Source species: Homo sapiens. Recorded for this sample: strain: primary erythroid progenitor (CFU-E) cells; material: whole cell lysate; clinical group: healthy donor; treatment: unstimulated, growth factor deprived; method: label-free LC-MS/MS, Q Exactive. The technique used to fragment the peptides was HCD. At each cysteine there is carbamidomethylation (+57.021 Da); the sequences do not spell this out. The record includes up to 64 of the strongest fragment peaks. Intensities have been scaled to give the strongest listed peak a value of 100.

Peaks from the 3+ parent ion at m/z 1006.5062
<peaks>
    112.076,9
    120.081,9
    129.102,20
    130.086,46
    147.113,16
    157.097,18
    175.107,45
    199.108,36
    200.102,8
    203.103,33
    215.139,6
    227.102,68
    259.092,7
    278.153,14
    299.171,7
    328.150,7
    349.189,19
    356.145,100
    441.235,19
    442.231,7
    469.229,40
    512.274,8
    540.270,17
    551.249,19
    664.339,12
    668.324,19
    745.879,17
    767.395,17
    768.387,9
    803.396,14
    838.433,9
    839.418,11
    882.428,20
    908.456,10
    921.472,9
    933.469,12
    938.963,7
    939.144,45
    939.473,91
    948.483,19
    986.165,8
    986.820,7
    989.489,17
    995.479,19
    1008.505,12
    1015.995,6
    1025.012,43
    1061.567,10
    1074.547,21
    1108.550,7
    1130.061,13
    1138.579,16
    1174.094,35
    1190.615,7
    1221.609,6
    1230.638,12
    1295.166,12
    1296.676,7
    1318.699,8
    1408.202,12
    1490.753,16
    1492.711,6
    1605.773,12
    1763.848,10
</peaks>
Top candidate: TTPEEIAQVATISAN(+0.98)GDKEIGNIISDAMK
Estimated confidence: very high, 99%
Monoisotopic mass: 3016.4911 Da
Explained intensity: 82%
Protein match: 60 kDa heat shock protein, mitochondrial (HSPD1, P10809)
Species: Homo sapiens
Order taken from the database: P3-E4, S13-A14, G16-D17, G21-I23, S25-D26
Interpreted peaks: 356.145 int(PEE), 939.473 y27³⁺ M+1, 227.102 int(PE), 130.086 y1-NH3, 939.144 y27³⁺, 175.107 a2, 1025.012 y20²⁺, 469.229 int(PEEI), 199.108 int(TP), 1174.094 y23²⁺, 203.103 b2, 1074.547 y21²⁺, 882.428 y17²⁺, 129.102 y1-H2O, 349.189 y3, 668.324 int(PEEIAQ), 948.483 y9, 551.249 y5, 989.489 y19²⁺, 540.270 int(PEEIA), 745.879 y14²⁺, 1490.753 y14, 147.113 y1, 1138.579 y22²⁺, 803.396 y15²⁺, 278.153 y2, 1130.061 y22-NH3²⁺, 1605.773 y15, 664.339 y6, 1230.638 y24²⁺, 1408.202 y27²⁺, 1295.166 y25²⁺, 1763.848 y17, 1061.567 y10, 200.102 int(AQ), 1318.699 y12, 938.963 y18²⁺, 299.171 int(AQV), 442.231 int(EIAQ), 328.150 int(TPE), 1190.615 y11, 259.092 int(EE), 215.139 int(TI)